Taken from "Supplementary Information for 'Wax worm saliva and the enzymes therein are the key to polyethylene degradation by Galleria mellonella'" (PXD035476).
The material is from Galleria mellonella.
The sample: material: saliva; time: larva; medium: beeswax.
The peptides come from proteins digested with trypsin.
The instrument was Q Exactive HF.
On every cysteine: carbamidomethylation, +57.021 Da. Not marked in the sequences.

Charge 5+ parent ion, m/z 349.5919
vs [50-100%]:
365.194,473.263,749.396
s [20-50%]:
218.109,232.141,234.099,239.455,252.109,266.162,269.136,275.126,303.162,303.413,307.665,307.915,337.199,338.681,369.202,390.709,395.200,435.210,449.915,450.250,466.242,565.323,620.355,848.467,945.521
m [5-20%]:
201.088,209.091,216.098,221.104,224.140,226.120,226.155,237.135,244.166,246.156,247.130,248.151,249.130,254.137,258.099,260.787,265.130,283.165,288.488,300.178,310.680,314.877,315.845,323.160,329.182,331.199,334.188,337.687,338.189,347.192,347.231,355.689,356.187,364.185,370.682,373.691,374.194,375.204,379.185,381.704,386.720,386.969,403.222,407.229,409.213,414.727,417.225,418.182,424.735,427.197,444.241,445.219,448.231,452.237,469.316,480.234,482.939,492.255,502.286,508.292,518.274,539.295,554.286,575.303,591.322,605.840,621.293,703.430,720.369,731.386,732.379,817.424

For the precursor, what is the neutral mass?
1742.923 Da [(m/z − 1.00728) × 5].

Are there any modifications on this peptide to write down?
The answer is no.

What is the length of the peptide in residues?
The peptide has 15 residues.

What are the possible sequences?
AEPVHHKPVEGRPYK - 99%

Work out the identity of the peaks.
mz,ion
407.229,y3
620.355,y5
310.680,y5^2
749.396,y6
375.204,y6^2
848.467,y7
424.735,y7^2
945.521,y8
473.263,y8^2
315.845,y8^3
605.840,y10^2
449.915,y11^3
482.939,y12^3
201.088,b2
731.386,y6-H2O
554.286,b10-NH3^2
334.188,PVH internal
374.194,VHH internal
403.222,HHK internal
417.225,RPY internal
539.295,PVEGR internal
450.250,y11^3+i

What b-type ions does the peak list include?
b2.

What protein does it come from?
Hemolin (C7ASJ3), residues 132 to 146 (other genes whose proteins hold it: 1).

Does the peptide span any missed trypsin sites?
No, none.